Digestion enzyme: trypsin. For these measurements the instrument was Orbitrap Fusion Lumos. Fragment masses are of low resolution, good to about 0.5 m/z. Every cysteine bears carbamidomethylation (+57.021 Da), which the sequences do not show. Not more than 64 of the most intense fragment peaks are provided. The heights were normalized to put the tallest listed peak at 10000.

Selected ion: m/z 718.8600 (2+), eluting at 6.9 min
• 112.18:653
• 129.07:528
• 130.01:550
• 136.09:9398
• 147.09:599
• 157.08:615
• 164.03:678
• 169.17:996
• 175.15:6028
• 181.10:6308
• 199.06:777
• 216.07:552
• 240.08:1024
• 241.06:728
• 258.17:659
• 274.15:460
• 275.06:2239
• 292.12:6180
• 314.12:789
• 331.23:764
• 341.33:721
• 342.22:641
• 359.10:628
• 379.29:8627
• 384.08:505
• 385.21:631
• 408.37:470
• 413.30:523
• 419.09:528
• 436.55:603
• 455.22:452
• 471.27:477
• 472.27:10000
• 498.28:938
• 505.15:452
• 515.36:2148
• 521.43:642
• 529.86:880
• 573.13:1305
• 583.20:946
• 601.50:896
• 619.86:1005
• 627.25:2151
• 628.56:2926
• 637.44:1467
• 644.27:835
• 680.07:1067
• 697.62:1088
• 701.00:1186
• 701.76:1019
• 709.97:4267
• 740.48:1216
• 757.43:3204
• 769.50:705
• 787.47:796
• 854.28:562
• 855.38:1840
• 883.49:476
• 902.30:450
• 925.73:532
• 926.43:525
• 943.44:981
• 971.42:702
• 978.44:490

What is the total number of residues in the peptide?
A total of 12 residues.

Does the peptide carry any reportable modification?
Modifications to report: none.

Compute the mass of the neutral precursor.
Mass (neutral) 1435.705 Da, computed as (m/z − 1.00728) × 2.

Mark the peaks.
y1 at 175.15, y2 at 331.23, y4 at 515.36, y5 at 644.27, y6 at 757.43, y8 at 943.44, y8++ at 472.27, y9++ at 529.86, y11++ at 637.44, b2 at 292.12, y1-H2O at 157.08, y2-NH3 at 314.12, y4-NH3 at 498.28, y5-NH3 at 627.25, y6-NH3 at 740.48, y7-NH3 at 855.38, y8-NH3 at 926.43, y11-H2O++ at 628.56, b2-H2O at 274.15, b2-NH3 at 275.06, y6++ or b3 at 379.29, precursor-H2O++ at 709.97

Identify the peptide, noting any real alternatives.
YQSDADLEALRR
Assignment confidence: 99%
Lower-ranked matches: none close